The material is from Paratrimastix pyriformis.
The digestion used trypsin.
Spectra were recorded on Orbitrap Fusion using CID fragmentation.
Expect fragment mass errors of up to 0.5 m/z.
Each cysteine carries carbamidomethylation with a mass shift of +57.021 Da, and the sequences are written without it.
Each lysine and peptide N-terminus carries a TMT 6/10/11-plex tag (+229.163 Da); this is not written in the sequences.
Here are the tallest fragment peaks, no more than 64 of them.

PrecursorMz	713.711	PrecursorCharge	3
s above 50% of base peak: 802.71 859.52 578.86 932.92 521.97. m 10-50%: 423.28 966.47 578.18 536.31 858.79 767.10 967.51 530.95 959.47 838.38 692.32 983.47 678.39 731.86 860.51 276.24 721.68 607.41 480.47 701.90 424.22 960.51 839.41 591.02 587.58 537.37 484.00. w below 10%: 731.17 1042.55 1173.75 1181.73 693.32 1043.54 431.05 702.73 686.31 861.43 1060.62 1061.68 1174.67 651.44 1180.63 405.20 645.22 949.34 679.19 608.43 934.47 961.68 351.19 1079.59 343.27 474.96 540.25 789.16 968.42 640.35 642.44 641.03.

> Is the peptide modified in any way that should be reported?
No reportable modification.

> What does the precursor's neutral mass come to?
It comes to 2138.111 Da, via (m/z − 1.00728) × 3.

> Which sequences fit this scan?
TTMEPAVTIQCAALFTR
How sure: firm

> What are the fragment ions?
  276.24 y2+
  405.20 y3-H2O+
  423.28 y3+
  424.22 y3+ isotope
  480.47 b7++
  484.00 y8++
  521.97 b8-H2O++
  530.95 b8++
  536.31 y4+
  537.37 y4+ isotope
  540.25 y9++
  578.18 b9-H2O++
  587.58 b9++
  591.02 y10++
  607.41 y5+
  608.43 y5+ isotope
  640.35 y11++
  642.44 b10-H2O++
  651.44 b10++
  678.39 y6+
  679.19 y6+ isotope
  692.32 b4+
  693.32 b4+ isotope
  731.86 b11++
  767.10 b12++
  789.16 y14++
  802.71 b13++
  838.38 y7+
  839.41 y7+ isotope
  932.92 b15++
  959.47 b7+
  960.51 b7+ isotope
  966.47 y8+
  967.51 y8+ isotope
  983.47 b16++
  1042.55 b8-H2O+
  1060.62 b8+
  1079.59 y9+
  1173.75 b9+
  1174.67 b9+ isotope
  1180.63 y10+

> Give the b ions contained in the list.
b4, b7, b8, b9, b10, b11, b12, b13, b15 and b16.

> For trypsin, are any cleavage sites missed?
There are none.

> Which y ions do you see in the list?
y2, y3, y4, y5, y6, y7, y8, y9, y10, y11 and y14.

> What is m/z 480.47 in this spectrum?
It is b7++ at m/z 480.47: the first 7 residues (TTMEPAV), charge 2+.